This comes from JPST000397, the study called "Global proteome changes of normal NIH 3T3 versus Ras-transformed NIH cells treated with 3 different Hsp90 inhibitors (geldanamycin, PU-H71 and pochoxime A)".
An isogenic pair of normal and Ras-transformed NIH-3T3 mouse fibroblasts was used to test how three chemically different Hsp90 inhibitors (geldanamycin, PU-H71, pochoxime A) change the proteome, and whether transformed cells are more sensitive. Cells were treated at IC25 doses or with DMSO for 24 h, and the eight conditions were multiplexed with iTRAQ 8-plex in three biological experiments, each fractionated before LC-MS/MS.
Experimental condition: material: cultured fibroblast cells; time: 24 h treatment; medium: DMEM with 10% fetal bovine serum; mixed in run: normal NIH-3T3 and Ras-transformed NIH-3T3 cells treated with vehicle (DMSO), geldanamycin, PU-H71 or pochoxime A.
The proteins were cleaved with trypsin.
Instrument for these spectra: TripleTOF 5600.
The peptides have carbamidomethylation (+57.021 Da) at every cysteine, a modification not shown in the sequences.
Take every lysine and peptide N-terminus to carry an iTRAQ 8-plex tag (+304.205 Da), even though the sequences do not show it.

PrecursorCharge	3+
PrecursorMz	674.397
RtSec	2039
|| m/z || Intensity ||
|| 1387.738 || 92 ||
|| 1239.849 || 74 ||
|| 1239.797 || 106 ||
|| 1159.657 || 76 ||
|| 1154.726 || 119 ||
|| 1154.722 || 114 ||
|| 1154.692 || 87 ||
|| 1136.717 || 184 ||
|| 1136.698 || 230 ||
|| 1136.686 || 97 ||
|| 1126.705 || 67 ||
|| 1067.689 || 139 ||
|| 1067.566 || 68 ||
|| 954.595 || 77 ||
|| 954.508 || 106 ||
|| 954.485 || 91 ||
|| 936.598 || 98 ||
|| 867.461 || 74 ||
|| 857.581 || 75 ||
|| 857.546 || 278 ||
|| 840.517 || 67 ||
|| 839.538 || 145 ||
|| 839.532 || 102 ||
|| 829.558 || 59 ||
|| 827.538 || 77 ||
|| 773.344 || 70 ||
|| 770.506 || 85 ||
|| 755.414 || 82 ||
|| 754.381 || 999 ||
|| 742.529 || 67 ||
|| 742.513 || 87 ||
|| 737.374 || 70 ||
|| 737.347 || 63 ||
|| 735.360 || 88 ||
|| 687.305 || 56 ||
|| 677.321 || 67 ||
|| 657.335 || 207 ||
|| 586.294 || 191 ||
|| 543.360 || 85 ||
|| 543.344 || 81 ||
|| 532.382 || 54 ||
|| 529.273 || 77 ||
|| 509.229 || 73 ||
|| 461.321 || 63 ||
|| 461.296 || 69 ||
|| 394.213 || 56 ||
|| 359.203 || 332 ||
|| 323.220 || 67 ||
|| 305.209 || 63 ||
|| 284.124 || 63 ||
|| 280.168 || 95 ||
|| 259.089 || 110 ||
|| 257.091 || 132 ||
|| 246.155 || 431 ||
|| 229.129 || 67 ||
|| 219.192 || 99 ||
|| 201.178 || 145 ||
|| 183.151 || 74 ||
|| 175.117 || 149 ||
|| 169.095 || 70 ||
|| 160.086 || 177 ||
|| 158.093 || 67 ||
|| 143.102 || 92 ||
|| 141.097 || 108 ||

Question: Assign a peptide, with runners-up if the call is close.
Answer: RVPLSPLSLPAGPADAR, 0.99

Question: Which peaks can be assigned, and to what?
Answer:
158.093: y1-NH3
169.095: int(PA)
175.117: y1
229.129: y2-NH3
246.155: y2
284.124: int(PAD)
305.209: intact tag
461.321: b1
529.273: y5
532.382: a2
543.360: b2-NH3
586.294: y6
657.335: y7
737.347: y8-NH3
754.381: y8
770.506: b4
829.558: a5
839.538: b5-H2O
840.517: b5-NH3
857.546: b5
867.461: y9
936.598: b6-H2O
954.508: y10
954.595: b6
1067.566: y11
1067.689: b7
1136.717: b8-H2O
1154.722: b8

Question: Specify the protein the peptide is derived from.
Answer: CREB-regulated transcription coactivator 2 (Crtc2, Q3U182), residues 430 to 446.

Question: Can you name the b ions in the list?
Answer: b1, b4, b5, b6, b7 and b8.

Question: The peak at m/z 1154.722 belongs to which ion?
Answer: m/z 1154.722 = b8; the first 8 residues (RVPLSPLS), charge 1+.